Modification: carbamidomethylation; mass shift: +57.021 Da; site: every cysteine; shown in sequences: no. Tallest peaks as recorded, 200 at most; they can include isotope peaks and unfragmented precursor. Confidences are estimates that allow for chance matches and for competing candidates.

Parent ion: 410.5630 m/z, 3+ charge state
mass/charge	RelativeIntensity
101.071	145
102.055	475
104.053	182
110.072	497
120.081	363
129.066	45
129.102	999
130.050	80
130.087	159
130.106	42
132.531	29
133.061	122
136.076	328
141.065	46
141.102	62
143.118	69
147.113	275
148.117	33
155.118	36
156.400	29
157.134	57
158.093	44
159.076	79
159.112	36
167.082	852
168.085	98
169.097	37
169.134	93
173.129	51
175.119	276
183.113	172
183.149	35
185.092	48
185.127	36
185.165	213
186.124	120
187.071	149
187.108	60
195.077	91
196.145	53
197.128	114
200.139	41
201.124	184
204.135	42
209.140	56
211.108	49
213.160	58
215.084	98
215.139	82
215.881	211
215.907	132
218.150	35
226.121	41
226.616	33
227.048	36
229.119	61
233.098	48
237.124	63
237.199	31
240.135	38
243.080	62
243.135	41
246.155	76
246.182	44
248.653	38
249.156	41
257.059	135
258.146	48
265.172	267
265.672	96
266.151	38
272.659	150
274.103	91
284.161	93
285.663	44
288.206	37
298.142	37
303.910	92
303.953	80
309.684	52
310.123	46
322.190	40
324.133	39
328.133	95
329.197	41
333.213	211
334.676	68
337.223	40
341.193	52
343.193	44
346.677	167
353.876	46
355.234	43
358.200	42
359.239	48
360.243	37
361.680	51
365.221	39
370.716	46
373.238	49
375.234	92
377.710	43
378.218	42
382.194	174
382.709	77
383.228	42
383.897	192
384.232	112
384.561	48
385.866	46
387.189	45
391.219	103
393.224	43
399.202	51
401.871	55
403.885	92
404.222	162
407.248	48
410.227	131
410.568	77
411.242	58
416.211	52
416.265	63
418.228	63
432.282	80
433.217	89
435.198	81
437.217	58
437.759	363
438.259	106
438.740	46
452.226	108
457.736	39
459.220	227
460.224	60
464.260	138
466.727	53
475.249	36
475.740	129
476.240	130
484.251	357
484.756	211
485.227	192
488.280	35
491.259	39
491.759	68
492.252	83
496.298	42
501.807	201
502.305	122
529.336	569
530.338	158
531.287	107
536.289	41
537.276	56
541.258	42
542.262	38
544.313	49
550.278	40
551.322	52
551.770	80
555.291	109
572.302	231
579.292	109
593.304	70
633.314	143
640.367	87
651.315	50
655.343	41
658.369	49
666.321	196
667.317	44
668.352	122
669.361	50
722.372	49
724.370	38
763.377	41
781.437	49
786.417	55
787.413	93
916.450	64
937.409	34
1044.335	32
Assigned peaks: 147.11 -> y_1 +K, 246.18 -> y_2 +V, 333.21 -> y_3 +S, 432.28 -> y_4 +V, 529.34 -> y_5 +P, 265.17 -> y_5²⁺, 186.12 -> b_2 +GK, 459.22 -> b_5 +SGE, 572.30 -> b_6 +I, 129.10 -> y_1-H2O, 130.09 -> y_1-NH3, 640.37 -> y_6-H2O, 169.10 -> b_2-NH3, 544.31 -> a_6, 102.06 -> imm(E), 130.11 -> y_1-H2O isotope, 148.12 -> y_1 isotope, 265.67 -> y_5²⁺ isotope, 460.22 -> b_5 isotope, 530.34 -> y_5 isotope
Suggested sequence: GKSGEIEPVSVK, 0.99
Monoisotopic mass: 1228.6663 Da
Cleavages seen: 8 of 11
Residues whose order the peaks leave open: G1-K2, S3-E5
Probable second peptide in the scan: KGEHLSDAFAR, charge 3, m/z 410.88; its peaks: 175.12 -> y_1, 246.16 -> y_2, 393.22 -> y_3, 452.23 -> b_4, 464.26 -> y_4, 579.29 -> y_5, 666.32 -> y_6

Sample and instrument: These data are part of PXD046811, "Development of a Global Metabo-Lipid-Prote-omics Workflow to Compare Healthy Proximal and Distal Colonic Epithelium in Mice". The sample originates from Mus musculus. The sample: genotype: wild type; health: healthy. The sample was digested using trypsin. Acquisition: HCD on Q Exactive HF-X.